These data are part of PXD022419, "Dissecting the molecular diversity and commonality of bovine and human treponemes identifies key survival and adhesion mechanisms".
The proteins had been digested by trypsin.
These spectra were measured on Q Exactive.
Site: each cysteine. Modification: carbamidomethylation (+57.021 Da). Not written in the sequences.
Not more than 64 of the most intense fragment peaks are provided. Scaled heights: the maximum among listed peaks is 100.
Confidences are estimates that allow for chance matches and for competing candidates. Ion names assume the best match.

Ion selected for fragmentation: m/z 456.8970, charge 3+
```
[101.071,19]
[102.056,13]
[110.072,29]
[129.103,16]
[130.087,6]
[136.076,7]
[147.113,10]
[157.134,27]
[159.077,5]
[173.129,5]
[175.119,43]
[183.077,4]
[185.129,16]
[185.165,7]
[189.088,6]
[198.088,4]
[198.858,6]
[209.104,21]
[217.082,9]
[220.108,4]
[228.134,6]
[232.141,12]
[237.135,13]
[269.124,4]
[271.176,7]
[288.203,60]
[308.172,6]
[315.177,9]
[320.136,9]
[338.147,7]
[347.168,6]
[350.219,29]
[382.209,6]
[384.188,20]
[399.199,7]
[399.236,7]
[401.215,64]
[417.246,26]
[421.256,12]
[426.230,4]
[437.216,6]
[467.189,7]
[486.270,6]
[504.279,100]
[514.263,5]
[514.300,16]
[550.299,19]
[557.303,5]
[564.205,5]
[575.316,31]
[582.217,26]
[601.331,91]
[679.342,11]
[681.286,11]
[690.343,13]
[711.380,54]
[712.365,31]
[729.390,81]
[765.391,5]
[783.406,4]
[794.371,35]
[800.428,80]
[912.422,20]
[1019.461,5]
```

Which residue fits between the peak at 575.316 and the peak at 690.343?
Observed difference: 115.027. Matching residue: aspartate (D). Residue mass: 115.027.

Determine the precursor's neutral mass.
Subtract 1.00728 from the m/z and multiply the result by 3: 1367.669 Da.

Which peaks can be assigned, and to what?
102.056  imm E
110.072  imm H
175.119  y1
185.165  a2
271.176  y2-NH3
288.203  y2
308.172  int. VHA
320.136  int. HAE-H2O
338.147  int. HAE
350.219  b3
399.236  y3-H2O
417.246  y3
421.256  b4
437.216  int. VHAE
467.189  int. HAEE
486.270  y4-H2O
504.279  y4
550.299  b5
557.303  y5-H2O
575.316  y5
679.342  b6
690.343  y6
794.371  b7
1019.461  y9

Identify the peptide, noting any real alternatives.
IVHAEEDASEIR
Assignment confidence: firm, 99%

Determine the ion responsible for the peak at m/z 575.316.
Peak m/z 575.316 -> y5: the last 5 residues (ASEIR), charge 1+.

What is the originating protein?
Uncharacterized protein (TPHV1_160048, A0A0B7GUM9, Treponema phagedenis), residues 194 to 205 (other genes whose proteins hold it: 1).

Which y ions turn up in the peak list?
y1, y2, y3, y4, y5, y6 and y9.

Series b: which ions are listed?
b3, b4, b5, b6 and b7.